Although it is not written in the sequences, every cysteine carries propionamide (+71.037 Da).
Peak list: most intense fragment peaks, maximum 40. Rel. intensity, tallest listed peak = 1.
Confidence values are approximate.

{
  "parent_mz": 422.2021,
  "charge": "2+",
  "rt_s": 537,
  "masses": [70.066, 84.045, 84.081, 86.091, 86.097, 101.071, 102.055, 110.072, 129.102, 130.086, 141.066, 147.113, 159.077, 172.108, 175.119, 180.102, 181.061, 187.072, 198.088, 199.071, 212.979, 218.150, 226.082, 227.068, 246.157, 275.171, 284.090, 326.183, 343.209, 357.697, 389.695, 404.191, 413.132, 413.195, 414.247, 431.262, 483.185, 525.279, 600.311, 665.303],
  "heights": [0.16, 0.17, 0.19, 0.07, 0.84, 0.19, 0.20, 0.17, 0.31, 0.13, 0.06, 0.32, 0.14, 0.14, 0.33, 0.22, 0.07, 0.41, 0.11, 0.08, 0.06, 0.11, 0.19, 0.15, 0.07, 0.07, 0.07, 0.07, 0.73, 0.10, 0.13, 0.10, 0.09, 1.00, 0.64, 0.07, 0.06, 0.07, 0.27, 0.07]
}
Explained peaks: 413.195 prec-18(2+), 343.209 y3, 414.247 y4, 187.072 internal GE, 175.119 y1, 600.311 y6, 102.055 imm(E), 226.082 b2-18, 101.071 a1, 84.045 imm(E-18), 70.066 imm(P), 227.068 b2-17, 159.077 internal GE-28, 413.132 b4-17, 326.183 y3-17, 284.090 b3-17, 525.279 y5-18, 246.157 y2, 483.185 b5-18
First choice: QDGEAPAR [99%]
Mods: none; Chemical formula: C33H54N12O14; Monoisotopic mass: 842.3882 Da; Mass error: +1.7 ppm; Bond coverage: 5 of 7; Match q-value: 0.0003; Measured neutral mass: 842.390 Da

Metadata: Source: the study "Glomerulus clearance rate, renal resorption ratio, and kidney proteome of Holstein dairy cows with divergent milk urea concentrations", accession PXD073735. Source organism: Bos taurus. Experimental condition: strain: German Holstein; material: kidney cortex and medulla; medium: total mixed ration, 15% crude protein. Proteins were subjected to digestion with trypsin. Spectra from Q Exactive HF.